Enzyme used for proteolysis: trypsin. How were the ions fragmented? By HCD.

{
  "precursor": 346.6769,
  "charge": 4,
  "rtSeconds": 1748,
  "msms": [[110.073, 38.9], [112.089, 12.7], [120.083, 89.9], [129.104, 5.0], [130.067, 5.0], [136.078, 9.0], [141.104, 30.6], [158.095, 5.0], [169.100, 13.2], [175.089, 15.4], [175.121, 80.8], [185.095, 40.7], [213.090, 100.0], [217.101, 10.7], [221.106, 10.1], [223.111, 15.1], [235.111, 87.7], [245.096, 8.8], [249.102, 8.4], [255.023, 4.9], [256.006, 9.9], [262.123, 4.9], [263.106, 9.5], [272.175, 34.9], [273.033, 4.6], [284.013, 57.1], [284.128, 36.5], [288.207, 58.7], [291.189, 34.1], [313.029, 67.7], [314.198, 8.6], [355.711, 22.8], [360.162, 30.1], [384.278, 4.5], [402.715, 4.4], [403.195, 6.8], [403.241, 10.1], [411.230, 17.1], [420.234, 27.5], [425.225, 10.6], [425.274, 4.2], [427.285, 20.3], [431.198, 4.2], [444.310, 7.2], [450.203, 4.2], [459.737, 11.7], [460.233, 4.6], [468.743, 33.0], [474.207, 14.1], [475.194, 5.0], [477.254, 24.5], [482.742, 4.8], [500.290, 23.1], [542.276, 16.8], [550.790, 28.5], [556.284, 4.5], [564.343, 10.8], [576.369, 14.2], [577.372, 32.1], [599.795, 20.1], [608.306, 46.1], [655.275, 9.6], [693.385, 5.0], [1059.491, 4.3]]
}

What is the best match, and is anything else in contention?
  APDFNEEHLRR: 99%

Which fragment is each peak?
| m/z | ion |
|---|---|
| 110.073 | imm. H |
| 112.089 | imm. R-NH3 |
| 120.083 | imm. F |
| 141.104 | a2 |
| 158.095 | y1-NH3 |
| 169.100 | b2 |
| 175.121 | y1 |
| 185.095 | internal PD-CO |
| 213.090 | internal PD |
| 235.111 | internal DF-CO |
| 262.123 | internal FN |
| 263.106 | internal DF |
| 284.128 | b3 |
| 291.189 | y4++ |
| 314.198 | y2-NH3 |
| 355.711 | y5++ |
| 360.162 | internal PDF |
| 411.230 | y6-H2O++ |
| 420.234 | y6++ |
| 427.285 | y3-NH3 |
| 431.198 | b4 |
| 444.310 | y3 |
| 468.743 | y7-NH3++ |
| 474.207 | internal PDFN |
| 477.254 | y7++ |
| 542.276 | y8-NH3++ |
| 550.790 | y8++ |
| 564.343 | y4-NH3 |
| 599.795 | y9-NH3++ |
| 608.306 | y9++ |
| 693.385 | y5-NH3 |

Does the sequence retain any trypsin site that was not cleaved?
Missed cleavages: 1; C-terminal to R10.